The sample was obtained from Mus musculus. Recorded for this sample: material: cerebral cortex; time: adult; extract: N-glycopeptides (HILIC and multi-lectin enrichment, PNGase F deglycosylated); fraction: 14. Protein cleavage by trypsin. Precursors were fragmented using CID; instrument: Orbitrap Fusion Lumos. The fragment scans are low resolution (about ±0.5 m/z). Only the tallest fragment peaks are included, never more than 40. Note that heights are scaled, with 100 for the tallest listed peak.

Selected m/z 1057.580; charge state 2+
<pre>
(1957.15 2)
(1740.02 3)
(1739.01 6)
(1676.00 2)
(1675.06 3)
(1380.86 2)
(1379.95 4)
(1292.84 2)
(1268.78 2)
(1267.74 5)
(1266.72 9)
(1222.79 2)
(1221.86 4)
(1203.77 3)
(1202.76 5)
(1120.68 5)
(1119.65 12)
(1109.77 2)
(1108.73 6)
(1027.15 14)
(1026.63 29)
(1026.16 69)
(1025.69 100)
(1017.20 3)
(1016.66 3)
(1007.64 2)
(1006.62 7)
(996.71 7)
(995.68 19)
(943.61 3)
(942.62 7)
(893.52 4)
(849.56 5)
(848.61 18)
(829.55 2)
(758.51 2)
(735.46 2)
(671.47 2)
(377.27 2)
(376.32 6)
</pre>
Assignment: [TMT6plex]-M[Oxidation]TQESALIFPFLN[Deamidated]K[TMT6plex] (fairly high, 95%)
Chemical formula: C92[13C]8H158N18[15N]2O27S
Monoisotopic mass: 2113.1535 Da
Backbone bonds with an ion: 7 of 13
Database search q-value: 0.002
Observed mass: 2113.145 Da
Stretches of unproven order: M1-E4, P10-N13
Fragment annotation:
<pre>
(1957.15 2) <?>
(1740.02 3) <b13 M+1>
(1739.01 6) <b13>
(1676.00 2) <?>
(1675.06 3) <?>
(1380.86 2) <y10 M+1>
(1379.95 4) <y10>
(1292.84 2) <y9>
(1268.78 2) <?>
(1267.74 5) <b9 M+1>
(1266.72 9) <b9>
(1222.79 2) <y8 M+1>
(1221.86 4) <y8>
(1203.77 3) <?>
(1202.76 5) <?>
(1120.68 5) <b8 M+1>
(1119.65 12) <b8>
(1109.77 2) <y7 M+1>
(1108.73 6) <y7>
(1027.15 14) <?>
(1026.63 29) <?>
(1026.16 69) <?>
(1025.69 100) <?>
(1017.20 3) <?>
(1016.66 3) <?>
(1007.64 2) <b7 M+1>
(1006.62 7) <b7>
(996.71 7) <y6 M+1>
(995.68 19) <y6>
(943.61 3) <?>
(942.62 7) <?>
(893.52 4) <b6>
(849.56 5) <y5 M+1>
(848.61 18) <y5>
(829.55 2) <?>
(758.51 2) <?>
(735.46 2) <b4>
(671.47 2) <?>
(377.27 2) <?>
(376.32 6) <y1>
</pre>